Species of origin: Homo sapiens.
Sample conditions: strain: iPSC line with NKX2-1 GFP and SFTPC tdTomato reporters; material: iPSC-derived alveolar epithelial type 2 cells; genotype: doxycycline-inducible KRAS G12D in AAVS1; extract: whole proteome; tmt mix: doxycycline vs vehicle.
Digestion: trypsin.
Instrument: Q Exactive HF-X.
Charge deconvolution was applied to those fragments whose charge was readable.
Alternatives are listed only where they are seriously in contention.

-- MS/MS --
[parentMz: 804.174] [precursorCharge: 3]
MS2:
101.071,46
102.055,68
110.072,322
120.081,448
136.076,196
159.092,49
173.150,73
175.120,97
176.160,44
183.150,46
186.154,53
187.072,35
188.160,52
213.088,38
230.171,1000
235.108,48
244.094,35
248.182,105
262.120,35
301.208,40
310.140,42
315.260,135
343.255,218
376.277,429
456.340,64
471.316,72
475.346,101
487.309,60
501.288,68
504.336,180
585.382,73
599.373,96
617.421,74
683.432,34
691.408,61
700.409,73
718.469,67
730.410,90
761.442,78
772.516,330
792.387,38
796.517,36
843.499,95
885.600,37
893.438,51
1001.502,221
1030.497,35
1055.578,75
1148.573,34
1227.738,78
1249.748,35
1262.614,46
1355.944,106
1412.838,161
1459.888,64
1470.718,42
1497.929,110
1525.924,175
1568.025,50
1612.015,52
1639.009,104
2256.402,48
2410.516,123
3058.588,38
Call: [+229.1629]-IQQMLPDK[+229.1629]LIPSLVK[+229.1629]
Assignment confidence: 99%
Formula: C103[13C]12H199N22[15N]3O27S | Theoretical neutral mass: 2409.5002 Da | Bond coverage: 11 of 14 | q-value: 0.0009 | Protein match: REST corepressor 2 (RCOR2, Q8IZ40) | Residues: 157-171 | Observed mass: 2409.500 Da
Fragment assignments: cleaved tag (230.171), y1 (376.277), y5 (772.516), b1 (343.255), b9 (1525.924), b8 (1412.838), a1 (315.260), prec (2410.516), a9 (1497.929), y8 (1355.944), b10 (1639.009), y2 (475.346), b3 (599.373), b5 (843.499), b4 (730.410), b7 (1055.578), b2 (471.316), y10 (1568.025), imm. Q (101.071), y6 (885.600), PDK[+229.1629]LI internal (796.517), LPDK[+229.1629] internal (683.432)